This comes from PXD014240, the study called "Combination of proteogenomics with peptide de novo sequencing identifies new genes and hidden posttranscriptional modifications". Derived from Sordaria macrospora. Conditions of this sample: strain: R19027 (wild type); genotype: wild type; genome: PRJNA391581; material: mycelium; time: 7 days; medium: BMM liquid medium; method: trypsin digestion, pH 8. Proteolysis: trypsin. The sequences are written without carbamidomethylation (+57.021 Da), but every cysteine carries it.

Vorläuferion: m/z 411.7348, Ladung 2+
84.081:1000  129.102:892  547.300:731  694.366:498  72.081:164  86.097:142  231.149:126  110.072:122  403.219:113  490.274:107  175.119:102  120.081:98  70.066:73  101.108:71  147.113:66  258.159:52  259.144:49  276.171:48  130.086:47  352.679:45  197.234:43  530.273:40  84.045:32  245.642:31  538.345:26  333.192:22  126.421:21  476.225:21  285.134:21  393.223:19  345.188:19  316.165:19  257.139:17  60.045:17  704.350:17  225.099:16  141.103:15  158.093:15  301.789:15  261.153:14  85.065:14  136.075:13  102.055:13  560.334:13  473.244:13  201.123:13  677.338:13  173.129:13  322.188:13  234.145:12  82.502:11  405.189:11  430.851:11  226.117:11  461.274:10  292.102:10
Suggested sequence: KFGPAFR
Estimated confidence: near certain, 99%
Mods: none
Elemental formula: C40H59N11O8
Calculated monoisotopic mass: 821.4548 Da
Precursor mass error: +0.3 ppm
Matched intensity: 60%
Backbone bonds with an ion: 6 of 6
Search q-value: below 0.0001
Protein's organism: Sordaria macrospora
Precursor neutral mass: 821.455 Da
Order not fixed by the main ion series: none
Ion assignments:
* 70.066 = immonium P
* 84.081 = immonium K-NH3
* 101.108 = a1
* 120.081 = immonium F
* 158.093 = y1-NH3
* 175.119 = y1
* 226.117 = GPA internal
* 245.642 = y4^2
* 258.159 = b2-H2O
* 259.144 = b2-NH3
* 276.171 = b2
* 316.165 = b3-NH3
* 322.188 = y2
* 333.192 = b3
* 393.223 = y3
* 403.219 = prec-NH3^2
* 490.274 = y4
* 530.273 = y5-NH3
* 547.300 = y5
* 677.338 = y6-NH3
* 694.366 = y6